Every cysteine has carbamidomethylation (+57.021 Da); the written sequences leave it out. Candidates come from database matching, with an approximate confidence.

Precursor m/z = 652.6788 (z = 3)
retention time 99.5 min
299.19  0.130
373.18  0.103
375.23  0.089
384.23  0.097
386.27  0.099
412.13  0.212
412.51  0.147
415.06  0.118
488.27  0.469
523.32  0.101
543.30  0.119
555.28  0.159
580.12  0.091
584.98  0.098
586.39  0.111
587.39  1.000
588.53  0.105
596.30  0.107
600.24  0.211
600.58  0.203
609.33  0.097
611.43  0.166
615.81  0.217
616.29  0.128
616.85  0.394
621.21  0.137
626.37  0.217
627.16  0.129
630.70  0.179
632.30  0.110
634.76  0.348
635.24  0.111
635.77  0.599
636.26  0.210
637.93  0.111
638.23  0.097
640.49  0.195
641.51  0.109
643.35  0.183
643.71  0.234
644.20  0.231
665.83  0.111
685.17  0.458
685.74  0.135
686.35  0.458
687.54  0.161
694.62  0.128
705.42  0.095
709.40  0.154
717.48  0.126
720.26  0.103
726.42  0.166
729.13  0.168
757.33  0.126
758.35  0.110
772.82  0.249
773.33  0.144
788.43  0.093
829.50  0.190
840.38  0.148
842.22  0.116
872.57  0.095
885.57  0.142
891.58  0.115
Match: GQLISNINACQAVVDVVR (0.99)
Modified residues: only the fixed ones | Molecular formula: C82H142N26O27S | Calculated monoisotopic mass: 1955.0258 Da | Matched intensity: 46% | Bond coverage: 13 of 17 | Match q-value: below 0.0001 | From protein: T-complex protein 1 subunit eta (AB1Y20_012104, A0AB34IPZ6) | Measured neutral mass: 1955.015 Da | Order not shown by the fragments: G1-L3, S5-I7
Assignments:
m/z 299.19: b3
m/z 373.18: y3
m/z 488.27: y4
m/z 523.32: y9^2+
m/z 587.39: y5
m/z 588.53: y5 iso1
m/z 596.30: b6-NH3
m/z 600.24: b11^2+
m/z 615.81: y11^2+
m/z 635.77: b12^2+
m/z 685.17: b13^2+
m/z 686.35: y6
m/z 687.54: y6 iso1
m/z 709.40: b7-NH3
m/z 726.42: b7
m/z 772.82: y14^2+
m/z 829.50: y15^2+
m/z 840.38: b8
m/z 842.22: b16^2+
m/z 885.57: y8
m/z 891.58: b17^2+

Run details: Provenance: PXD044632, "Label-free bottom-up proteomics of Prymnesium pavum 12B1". Sampled organism(s): Prymnesium parvum. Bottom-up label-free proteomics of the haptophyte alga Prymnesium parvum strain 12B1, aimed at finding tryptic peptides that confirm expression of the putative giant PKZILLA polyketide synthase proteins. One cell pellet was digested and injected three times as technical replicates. Peptides were produced with trypsin as the protease. Instrument: Orbitrap Fusion; fragmentation: CID. Fragments were measured at unit resolution, so match them within 0.5 m/z.